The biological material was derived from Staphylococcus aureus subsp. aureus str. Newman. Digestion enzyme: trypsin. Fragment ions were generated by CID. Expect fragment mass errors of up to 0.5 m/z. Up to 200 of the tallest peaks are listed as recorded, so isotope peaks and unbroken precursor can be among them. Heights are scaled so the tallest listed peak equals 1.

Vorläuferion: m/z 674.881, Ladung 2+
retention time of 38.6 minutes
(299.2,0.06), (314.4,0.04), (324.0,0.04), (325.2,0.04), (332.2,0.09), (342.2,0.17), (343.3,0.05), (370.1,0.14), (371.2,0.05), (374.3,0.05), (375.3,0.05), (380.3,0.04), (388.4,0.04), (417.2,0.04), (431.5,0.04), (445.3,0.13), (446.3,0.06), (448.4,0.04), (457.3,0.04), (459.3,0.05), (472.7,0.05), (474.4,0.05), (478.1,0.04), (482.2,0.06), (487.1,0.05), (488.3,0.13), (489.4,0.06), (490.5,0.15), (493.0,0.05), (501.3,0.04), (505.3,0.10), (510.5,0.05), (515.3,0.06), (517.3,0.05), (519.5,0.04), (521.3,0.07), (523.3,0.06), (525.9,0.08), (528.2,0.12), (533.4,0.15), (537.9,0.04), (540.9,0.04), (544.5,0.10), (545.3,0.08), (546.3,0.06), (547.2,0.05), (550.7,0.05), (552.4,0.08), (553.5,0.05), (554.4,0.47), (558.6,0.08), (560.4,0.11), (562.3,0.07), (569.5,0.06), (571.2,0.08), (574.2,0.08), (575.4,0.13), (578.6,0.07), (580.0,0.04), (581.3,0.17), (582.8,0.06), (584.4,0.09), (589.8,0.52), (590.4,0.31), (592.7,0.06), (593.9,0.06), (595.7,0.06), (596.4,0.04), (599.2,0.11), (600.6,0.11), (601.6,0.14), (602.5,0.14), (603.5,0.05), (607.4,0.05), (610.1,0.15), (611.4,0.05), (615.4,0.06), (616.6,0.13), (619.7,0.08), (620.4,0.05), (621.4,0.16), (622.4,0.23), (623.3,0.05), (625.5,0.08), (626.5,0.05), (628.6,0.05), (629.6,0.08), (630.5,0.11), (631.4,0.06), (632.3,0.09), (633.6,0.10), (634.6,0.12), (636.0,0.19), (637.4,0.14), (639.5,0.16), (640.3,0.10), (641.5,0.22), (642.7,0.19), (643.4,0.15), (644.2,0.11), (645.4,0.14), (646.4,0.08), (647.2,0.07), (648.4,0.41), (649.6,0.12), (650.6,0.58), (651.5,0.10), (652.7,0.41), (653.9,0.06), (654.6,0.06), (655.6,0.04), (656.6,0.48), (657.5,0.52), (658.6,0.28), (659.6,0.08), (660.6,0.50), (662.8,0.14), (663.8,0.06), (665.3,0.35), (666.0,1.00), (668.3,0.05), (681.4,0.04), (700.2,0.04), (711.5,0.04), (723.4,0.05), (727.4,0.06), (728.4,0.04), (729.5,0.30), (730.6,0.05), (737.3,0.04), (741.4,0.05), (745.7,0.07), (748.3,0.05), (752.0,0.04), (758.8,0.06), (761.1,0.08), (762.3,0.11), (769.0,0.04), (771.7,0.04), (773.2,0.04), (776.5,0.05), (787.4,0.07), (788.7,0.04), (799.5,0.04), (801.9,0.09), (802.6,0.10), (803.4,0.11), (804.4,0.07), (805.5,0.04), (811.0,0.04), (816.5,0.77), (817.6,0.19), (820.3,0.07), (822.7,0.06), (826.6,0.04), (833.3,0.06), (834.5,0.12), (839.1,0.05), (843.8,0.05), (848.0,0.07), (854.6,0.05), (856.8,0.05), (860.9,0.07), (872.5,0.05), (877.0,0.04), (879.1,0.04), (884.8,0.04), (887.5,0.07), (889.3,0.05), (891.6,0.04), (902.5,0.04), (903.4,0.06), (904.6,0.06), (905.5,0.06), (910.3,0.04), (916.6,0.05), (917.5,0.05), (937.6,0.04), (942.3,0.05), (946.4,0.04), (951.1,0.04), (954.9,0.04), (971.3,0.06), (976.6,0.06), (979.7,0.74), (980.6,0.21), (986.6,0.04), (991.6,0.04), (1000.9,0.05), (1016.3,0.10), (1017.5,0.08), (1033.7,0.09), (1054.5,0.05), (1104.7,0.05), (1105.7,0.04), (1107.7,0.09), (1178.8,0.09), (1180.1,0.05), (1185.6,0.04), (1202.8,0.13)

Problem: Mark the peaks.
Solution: 332.2: y2 | 445.3: y3 | 544.5: y4 | 729.5: y6 | 816.5: y7 | 979.7: y8 | 490.5: y8^2 | 525.9: y9^2 | 1107.7: y10 | 554.4: y10^2 | 1178.8: y11 | 589.8: y11^2 | 299.2: b4 | 370.1: b5 | 533.4: b6 | 620.4: b7 | 904.6: b10 | 1202.8: b12 | 641.5: y5-NH3 | 515.3: b6-H2O | 342.2: a5 | 666.0: precursor-H2O^2 | 371.2: b5 iso1 | 730.6: y6 iso1 | 817.6: y7 iso1 | 980.6: y8 iso1

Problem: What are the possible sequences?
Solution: GLAGAYSANVLK[Carbamidomethyl]K
Confidence: probable, 90%
Other possibilities: none

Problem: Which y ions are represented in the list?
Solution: y2, y3, y4, y6, y7, y8, y9, y10 and y11.

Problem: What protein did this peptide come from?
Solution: ATP synthase gamma chain (atpG, A6QIU8), residues 86 to 98.